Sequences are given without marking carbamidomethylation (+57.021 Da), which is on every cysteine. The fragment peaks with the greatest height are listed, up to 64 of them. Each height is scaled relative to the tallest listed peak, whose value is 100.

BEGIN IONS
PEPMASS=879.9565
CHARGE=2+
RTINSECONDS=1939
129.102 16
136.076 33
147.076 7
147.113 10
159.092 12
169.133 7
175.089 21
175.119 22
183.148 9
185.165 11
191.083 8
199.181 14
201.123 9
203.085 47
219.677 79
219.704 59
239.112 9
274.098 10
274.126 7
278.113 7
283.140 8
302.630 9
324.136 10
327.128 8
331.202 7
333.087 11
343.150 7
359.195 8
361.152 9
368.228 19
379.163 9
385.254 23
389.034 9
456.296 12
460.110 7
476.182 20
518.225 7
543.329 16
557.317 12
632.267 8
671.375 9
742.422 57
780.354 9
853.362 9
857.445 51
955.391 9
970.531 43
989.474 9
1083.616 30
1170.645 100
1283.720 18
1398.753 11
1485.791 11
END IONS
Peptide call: MAASDISLLDAQSAPLR, probability 99%
Calculated monoisotopic mass: 1757.8982 Da; Precursor error: +0.1 ppm; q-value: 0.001; Precursor neutral mass: 1757.898 Da; Residues whose order the peaks leave open: M1-A2, P15-L16
Fragment assignments:
y11: 1170.645
y7: 742.422
y8: 857.445
b2: 203.085
y9: 970.531
y10: 1083.616
y3: 385.254
y1: 175.119
a2: 175.089
b5: 476.182
y3-17: 368.228
y12: 1283.720
y5: 543.329
y4: 456.296
y14: 1485.791
y13: 1398.753
y6: 671.375
internal-IS: 201.123
b4: 361.152
b3: 274.126
b4-18: 343.150

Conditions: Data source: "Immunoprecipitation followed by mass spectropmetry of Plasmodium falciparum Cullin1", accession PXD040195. The biological source of the sample is Plasmodium falciparum 3D7. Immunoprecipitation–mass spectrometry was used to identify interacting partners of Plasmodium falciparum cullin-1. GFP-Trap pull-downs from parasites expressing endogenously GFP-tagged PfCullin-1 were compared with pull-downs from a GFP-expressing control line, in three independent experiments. Digestion was done with trypsin. Spectra from Q Exactive HF, fragmentation method HCD.